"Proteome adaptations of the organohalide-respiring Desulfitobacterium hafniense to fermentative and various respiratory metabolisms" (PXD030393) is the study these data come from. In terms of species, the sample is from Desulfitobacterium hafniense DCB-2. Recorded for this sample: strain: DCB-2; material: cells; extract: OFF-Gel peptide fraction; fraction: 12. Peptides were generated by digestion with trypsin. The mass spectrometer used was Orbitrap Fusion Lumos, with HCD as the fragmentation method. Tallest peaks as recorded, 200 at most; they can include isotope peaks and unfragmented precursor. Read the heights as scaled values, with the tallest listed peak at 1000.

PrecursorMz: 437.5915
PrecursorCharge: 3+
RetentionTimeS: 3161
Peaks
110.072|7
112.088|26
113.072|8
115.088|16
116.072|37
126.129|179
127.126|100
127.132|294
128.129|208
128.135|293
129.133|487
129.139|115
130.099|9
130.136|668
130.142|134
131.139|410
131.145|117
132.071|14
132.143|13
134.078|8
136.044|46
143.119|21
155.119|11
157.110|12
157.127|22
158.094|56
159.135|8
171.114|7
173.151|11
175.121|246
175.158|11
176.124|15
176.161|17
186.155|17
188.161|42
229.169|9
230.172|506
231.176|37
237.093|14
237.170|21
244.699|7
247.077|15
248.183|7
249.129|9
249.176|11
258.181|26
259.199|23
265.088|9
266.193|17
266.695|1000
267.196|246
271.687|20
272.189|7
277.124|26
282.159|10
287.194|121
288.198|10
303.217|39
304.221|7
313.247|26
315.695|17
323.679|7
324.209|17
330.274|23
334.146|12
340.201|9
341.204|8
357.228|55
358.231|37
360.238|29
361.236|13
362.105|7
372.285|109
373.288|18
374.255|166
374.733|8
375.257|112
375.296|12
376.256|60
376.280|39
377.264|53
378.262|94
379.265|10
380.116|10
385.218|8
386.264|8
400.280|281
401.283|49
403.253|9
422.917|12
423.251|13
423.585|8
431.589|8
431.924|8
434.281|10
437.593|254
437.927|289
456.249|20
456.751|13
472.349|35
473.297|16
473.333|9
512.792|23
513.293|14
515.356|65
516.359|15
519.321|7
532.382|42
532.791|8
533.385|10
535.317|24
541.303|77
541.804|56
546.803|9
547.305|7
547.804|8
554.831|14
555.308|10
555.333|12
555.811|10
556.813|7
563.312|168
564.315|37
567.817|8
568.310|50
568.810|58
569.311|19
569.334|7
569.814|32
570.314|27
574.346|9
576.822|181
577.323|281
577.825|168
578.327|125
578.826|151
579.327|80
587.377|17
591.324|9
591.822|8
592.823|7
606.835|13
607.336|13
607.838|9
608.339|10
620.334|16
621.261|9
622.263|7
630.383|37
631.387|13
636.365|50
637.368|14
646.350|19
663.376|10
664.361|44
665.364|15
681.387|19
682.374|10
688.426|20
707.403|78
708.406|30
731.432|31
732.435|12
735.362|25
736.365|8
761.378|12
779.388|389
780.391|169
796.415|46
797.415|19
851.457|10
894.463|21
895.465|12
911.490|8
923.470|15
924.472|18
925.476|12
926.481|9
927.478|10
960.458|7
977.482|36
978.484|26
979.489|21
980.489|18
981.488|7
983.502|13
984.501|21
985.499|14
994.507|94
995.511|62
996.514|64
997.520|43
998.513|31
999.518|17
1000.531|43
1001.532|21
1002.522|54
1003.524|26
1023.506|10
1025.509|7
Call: [TMT6plex]-GLM[Dioxidation]TDK[TMT6plex]R
Confidence in the match: 90%
Mods: a TMT 6/10/11-plex tag on the N-terminus, dioxidation on M3 and a TMT 6/10/11-plex tag on K6; Elemental formula: C49[13C]8H101N13[15N]2O17S; Monoisotopic mass: 1309.7430 Da; Matched intensity: 67%; Cleavages seen: 6 of 6; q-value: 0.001; Organism: Desulfitobacterium hafniense; Precursor neutral mass: 1309.753 Da
Interpreted peaks:
175.121: y1
532.382: y2
266.695: y2++
324.209: y3++
374.733: y4++
911.490: y5
456.249: y5++
512.792: y6++
287.194: b1
400.280: b2
563.312: b3
664.361: b4
779.388: b5
157.110: y1-H2O
158.094: y1-NH3
515.356: y2-NH3
258.181: y2-NH3++
630.383: y3-NH3
315.695: y3-NH3++
731.432: y4-NH3
894.463: y5-NH3
646.350: b4-H2O
761.378: b5-H2O
259.199: a1
372.285: a2
535.317: a3
636.365: a4
431.589: p-H2O+++
437.593: p+++
237.093: int M[Dioxidation]T-CO
247.077: int M[Dioxidation]T-H2O
249.129: int LM[Dioxidation]-CO
265.088: int M[Dioxidation]T
277.124: int LM[Dioxidation]
362.105: int M[Dioxidation]TD-H2O
380.116: int M[Dioxidation]TD
473.297: int DK[TMT6plex]
574.346: int TDK[TMT6plex]
112.088: R-NH3 immonium
230.172: tag ion
126.129: tag reporter
127.126: tag reporter
127.132: tag reporter
128.129: tag reporter
128.135: tag reporter
129.133: tag reporter
129.139: tag reporter
130.136: tag reporter
130.142: tag reporter
131.139: tag reporter
131.145: tag reporter
132.143: tag reporter iso1
176.124: y1 iso1
231.176: tag ion iso1
267.196: y2++ iso1
288.198: b1 iso1
373.288: a2 iso1
401.283: b2 iso1
431.924: p-H2O+++ iso1
437.927: p+++ iso1
456.751: y5++ iso1
513.293: y6++ iso1
516.359: y2-NH3 iso1
533.385: y2 iso1
564.315: b3 iso1
631.387: y3-NH3 iso1
637.368: a4 iso1
665.364: b4 iso1
732.435: y4-NH3 iso1
780.391: b5 iso1
895.465: y5-NH3 iso1